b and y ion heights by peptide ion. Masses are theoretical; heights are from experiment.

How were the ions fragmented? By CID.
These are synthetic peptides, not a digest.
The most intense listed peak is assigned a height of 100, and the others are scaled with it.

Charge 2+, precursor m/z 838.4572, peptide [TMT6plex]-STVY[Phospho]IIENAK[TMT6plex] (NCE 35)
317.202 [22%] = b1
376.276 [80%] = y1
402.245 [2%] = y5 2+
418.250 [26%] = b2
447.313 [45%] = y2
517.318 [31%] = b3
561.356 [100%] = y3
680.360 [15%] = y9 2+
690.398 [65%] = y4
760.348 [47%] = b4
803.482 [73%] = y5
873.432 [33%] = b5
916.567 [48%] = y6
986.516 [39%] = b6
1115.559 [66%] = b7
1159.596 [61%] = y7
1229.602 [32%] = b8
1258.665 [45%] = y8
1300.639 [51%] = b9
1359.712 [38%] = y9

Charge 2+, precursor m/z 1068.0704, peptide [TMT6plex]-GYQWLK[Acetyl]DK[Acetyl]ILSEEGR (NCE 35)
361.183 [7%] = y3
450.255 [10%] = b2
490.226 [3%] = y4
577.258 [15%] = y5
578.314 [34%] = b3
666.861 [3%] = b8 2+
690.342 [15%] = y6
764.393 [28%] = b4
803.426 [13%] = y7
877.477 [30%] = b5
924.978 [1%] = y14 2+
973.531 [100%] = y8
1047.583 [23%] = b6
1088.558 [20%] = y9
1162.609 [80%] = b7
1258.664 [26%] = y10
1332.715 [19%] = b8
1371.748 [20%] = y11
1445.799 [20%] = b9
1557.827 [16%] = y12
1558.883 [29%] = b10
1645.915 [2%] = b11
1685.886 [4%] = y13
1774.958 [3%] = b12
1848.949 [2%] = y14
1904.000 [4%] = b13
1961.022 [3%] = b14

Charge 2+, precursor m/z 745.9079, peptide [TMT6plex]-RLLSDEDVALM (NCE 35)
263.142 [2%] = y2
386.271 [1%] = b1
407.753 [19%] = b5 2+
472.274 [4%] = b6 2+
499.355 [1%] = b2
529.788 [70%] = b7 2+
579.322 [20%] = b8 2+
612.439 [2%] = b3
614.840 [100%] = b9 2+
671.382 [74%] = b10 2+
677.317 [2%] = y6
699.471 [1%] = b4
814.498 [12%] = b5
943.541 [1%] = b6
1058.568 [5%] = b7
1157.636 [6%] = b8
1228.673 [16%] = b9
1341.758 [2%] = b10

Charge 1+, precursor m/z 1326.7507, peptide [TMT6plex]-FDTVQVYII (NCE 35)
377.239 [2%] = b1
492.266 [30%] = b2
593.313 [16%] = b3
692.382 [33%] = b4
820.440 [86%] = b5
919.509 [100%] = b6
1082.572 [70%] = b7
1195.656 [41%] = b8

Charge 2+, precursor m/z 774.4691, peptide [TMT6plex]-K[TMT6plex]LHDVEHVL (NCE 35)
368.229 [3%] = y3
476.803 [14%] = b4 2+
497.272 [1%] = y4
526.337 [5%] = b5 2+
587.428 [3%] = b1
590.858 [23%] = b6 2+
596.340 [4%] = y5
659.388 [100%] = b7 2+
700.512 [3%] = b2
708.922 [75%] = b8 2+
711.367 [2%] = y6
837.571 [3%] = b3
848.426 [1%] = y7
952.598 [16%] = b4
961.510 [1%] = y8
1051.666 [5%] = b5
1180.709 [11%] = b6

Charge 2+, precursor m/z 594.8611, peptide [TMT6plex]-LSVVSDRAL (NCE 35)
203.139 [4%] = y2
281.153 [1%] = y5 2+
330.687 [1%] = y6 2+
343.254 [26%] = b1
359.240 [74%] = y3
380.222 [1%] = y7 2+
430.286 [18%] = b2
474.267 [5%] = y4
493.795 [100%] = b7 2+
529.355 [51%] = b3
561.299 [22%] = y5
628.423 [42%] = b4
660.367 [19%] = y6
715.455 [15%] = b5
759.436 [14%] = y7
830.482 [99%] = b6
846.468 [62%] = y8

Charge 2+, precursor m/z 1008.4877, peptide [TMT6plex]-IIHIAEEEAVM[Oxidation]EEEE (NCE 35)
343.254 [4%] = b1
406.146 [13%] = y3
456.338 [10%] = b2
518.305 [9%] = b7 2+
535.188 [15%] = y4
582.827 [21%] = b8 2+
593.397 [22%] = b3
618.345 [89%] = b9 2+
667.880 [39%] = b10 2+
682.224 [15%] = y5
706.481 [28%] = b4
741.397 [44%] = b11 2+
777.518 [19%] = b5
781.292 [6%] = y6
805.919 [50%] = b12 2+
852.329 [4%] = y7
870.440 [77%] = b13 2+
906.561 [27%] = b6
934.961 [90%] = b14 2+
981.372 [3%] = y8
1035.604 [24%] = b7
1110.414 [3%] = y9
1164.646 [43%] = b8
1235.683 [60%] = b9
1239.457 [3%] = y10
1310.494 [4%] = y11
1334.752 [100%] = b10
1423.578 [2%] = y12
1481.787 [11%] = b11
1560.637 [3%] = y13
1610.830 [3%] = b12
1673.721 [1%] = y14